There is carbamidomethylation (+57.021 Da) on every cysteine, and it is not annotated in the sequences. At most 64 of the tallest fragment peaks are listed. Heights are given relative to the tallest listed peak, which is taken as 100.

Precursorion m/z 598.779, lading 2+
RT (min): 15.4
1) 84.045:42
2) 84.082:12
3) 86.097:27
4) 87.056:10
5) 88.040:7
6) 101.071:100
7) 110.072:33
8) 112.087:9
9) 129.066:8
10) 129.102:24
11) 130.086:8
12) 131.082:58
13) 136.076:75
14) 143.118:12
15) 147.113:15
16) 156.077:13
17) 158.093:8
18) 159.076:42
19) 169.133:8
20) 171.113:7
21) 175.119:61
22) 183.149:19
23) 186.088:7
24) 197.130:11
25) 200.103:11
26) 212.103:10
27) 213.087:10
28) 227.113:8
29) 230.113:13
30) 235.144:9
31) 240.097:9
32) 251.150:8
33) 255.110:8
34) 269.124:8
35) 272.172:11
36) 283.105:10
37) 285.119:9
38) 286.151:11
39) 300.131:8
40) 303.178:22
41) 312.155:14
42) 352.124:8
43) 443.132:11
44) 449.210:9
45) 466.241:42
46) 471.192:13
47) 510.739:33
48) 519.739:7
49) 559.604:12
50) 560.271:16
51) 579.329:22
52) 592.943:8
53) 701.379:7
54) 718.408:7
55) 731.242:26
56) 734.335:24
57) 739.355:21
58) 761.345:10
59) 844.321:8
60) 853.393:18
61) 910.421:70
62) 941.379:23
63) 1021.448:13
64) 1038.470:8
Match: SAQGNCLYQR
Certainty: secure, 99%
Lower-ranked matches: nothing close
Calculated mass: 1195.5404 Da
Cleavages seen: 8 of 9
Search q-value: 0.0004
Matched peaks:
1) 84.045:42 = imm Q-NH3
2) 84.082:12 = none
3) 86.097:27 = imm L/I
4) 87.056:10 = imm N
5) 88.040:7 = none
6) 101.071:100 = imm Q
7) 110.072:33 = none
8) 112.087:9 = imm R-NH3
9) 129.066:8 = none
10) 129.102:24 = none
11) 130.086:8 = none
12) 131.082:58 = a2
13) 136.076:75 = imm Y
14) 143.118:12 = none
15) 147.113:15 = none
16) 156.077:13 = none
17) 158.093:8 = y1-NH3
18) 159.076:42 = b2
19) 169.133:8 = none
20) 171.113:7 = none
21) 175.119:61 = y1
22) 183.149:19 = none
23) 186.088:7 = internal QG
24) 197.130:11 = none
25) 200.103:11 = internal AQ
26) 212.103:10 = none
27) 213.087:10 = none
28) 227.113:8 = none
29) 230.113:13 = none
30) 235.144:9 = none
31) 240.097:9 = none
32) 251.150:8 = none
33) 255.110:8 = none
34) 269.124:8 = b3-H2O
35) 272.172:11 = none
36) 283.105:10 = none
37) 285.119:9 = none
38) 286.151:11 = y2-NH3
39) 300.131:8 = internal QGN
40) 303.178:22 = y2
41) 312.155:14 = none
42) 352.124:8 = none
43) 443.132:11 = none
44) 449.210:9 = y3-NH3
45) 466.241:42 = y3
46) 471.192:13 = none
47) 510.739:33 = none
48) 519.739:7 = y8++
49) 559.604:12 = none
50) 560.271:16 = none
51) 579.329:22 = y4
52) 592.943:8 = none
53) 701.379:7 = none
54) 718.408:7 = none
55) 731.242:26 = none
56) 734.335:24 = none
57) 739.355:21 = y5
58) 761.345:10 = none
59) 844.321:8 = none
60) 853.393:18 = y6
61) 910.421:70 = y7
62) 941.379:23 = none
63) 1021.448:13 = y8-NH3
64) 1038.470:8 = y8

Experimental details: Digestion was done with trypsin. Fragmentation by HCD.